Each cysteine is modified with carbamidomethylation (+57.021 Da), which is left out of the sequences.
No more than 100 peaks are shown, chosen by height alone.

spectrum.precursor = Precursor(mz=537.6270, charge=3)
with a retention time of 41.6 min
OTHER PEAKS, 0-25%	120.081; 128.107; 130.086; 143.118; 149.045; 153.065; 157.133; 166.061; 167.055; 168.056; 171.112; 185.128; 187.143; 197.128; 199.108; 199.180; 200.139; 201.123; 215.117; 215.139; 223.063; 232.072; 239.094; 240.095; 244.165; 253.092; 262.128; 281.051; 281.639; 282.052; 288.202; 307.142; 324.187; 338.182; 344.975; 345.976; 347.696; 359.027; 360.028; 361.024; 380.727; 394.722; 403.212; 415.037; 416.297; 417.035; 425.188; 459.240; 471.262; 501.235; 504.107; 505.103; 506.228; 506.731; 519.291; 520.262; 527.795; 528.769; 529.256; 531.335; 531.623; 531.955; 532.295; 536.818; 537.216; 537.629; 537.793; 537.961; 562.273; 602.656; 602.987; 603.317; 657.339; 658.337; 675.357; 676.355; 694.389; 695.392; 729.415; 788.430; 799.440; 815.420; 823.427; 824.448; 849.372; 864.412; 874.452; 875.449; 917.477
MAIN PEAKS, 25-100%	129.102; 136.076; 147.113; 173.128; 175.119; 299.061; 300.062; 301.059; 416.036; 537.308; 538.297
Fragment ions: y1 +R = 175.119, y2 +L = 288.202, y3 +K = 416.297, y5 +YD = 694.389, y5^2 = 347.696, y6 +E = 823.427, b4 = 562.273, b4^2 = 281.639, b5 +L = 675.357, b5^2 = 338.182, b6 +I = 788.430, b6^2 = 394.722, b7 +E = 917.477, b7^2 = 459.240, y3-NH3^2 = 200.139, y6-H2O^2 = 403.212, b5-H2O = 657.339, precursor-H2O^3 = 531.623, precursor^3 = 537.629, immonium Y = 136.076, precursor-H2O^3 isotope = 531.955, precursor^3 isotope = 537.961, b5 isotope = 676.355, y5 isotope = 695.392
Peptide matches:
1. (+42.01)-HRPELIEYDKLR: 0.50

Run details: The sample is from Mus musculus. The study asks whether glycolipid- and galectin-driven (GL-Lect) endocytosis operates in mouse intestinal enterocytes. Galectins in jejunum enterocyte lysates were enriched with lactose beads and identified by MS. His-tagged galectin-3 bound to jejunum (versus PBS alone) was pulled down with Ni-NTA to identify its binding partners. Experimental condition: strain: C57BL/6; material: jejunum enterocytes. Proteins were cut into peptides with trypsin. Method used for fragmentation: HCD.